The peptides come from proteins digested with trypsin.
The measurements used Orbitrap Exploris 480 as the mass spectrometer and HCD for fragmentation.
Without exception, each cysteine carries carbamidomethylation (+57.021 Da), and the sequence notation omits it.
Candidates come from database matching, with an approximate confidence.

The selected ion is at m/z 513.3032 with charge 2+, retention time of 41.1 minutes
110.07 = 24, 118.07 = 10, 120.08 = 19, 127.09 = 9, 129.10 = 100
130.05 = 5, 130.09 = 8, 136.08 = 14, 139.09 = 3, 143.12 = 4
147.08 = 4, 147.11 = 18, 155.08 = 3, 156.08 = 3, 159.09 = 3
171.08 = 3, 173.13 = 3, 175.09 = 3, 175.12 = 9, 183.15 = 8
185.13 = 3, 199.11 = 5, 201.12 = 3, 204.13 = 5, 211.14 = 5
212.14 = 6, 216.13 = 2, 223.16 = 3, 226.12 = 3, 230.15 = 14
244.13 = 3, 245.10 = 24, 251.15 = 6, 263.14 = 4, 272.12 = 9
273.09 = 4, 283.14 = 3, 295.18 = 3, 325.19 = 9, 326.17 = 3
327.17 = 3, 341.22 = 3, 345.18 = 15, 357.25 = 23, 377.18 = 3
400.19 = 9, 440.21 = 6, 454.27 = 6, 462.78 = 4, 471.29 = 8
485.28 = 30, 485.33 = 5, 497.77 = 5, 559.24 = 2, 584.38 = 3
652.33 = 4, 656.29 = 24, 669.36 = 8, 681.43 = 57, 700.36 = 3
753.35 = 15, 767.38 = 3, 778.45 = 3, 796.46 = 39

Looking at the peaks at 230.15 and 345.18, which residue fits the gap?
Taking the difference yields 115.03, in agreement with aspartate (D), residue mass 115.03.

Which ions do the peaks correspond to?
147.11	y1
357.25	y3
471.29	y4
584.38	y5
681.43	y6
341.22	y6^2
796.46	y7
462.78	y8^2
230.15	b2
345.18	b3
669.36	b6
129.10	y1-18
130.09	y1-17
454.27	y4-17
778.45	y7-18
212.14	b2-18
327.17	b3-18
652.33	b6-17
325.19	internal PLN
326.17	internal DPL
440.21	internal DPLN

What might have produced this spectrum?
TKDPLNPIK
P(correct): 0.99

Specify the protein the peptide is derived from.
Inorganic pyrophosphatase (PPA1, P37980), residues 62 to 70.

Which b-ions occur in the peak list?
b2, b3 and b6.

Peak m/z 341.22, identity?
m/z 341.22 is due to y6^2, that is, the last 6 residues (PLNPIK), charge 2+.

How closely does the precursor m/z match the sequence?
A theoretical m/z of 513.3031 puts the error at +0.1 ppm.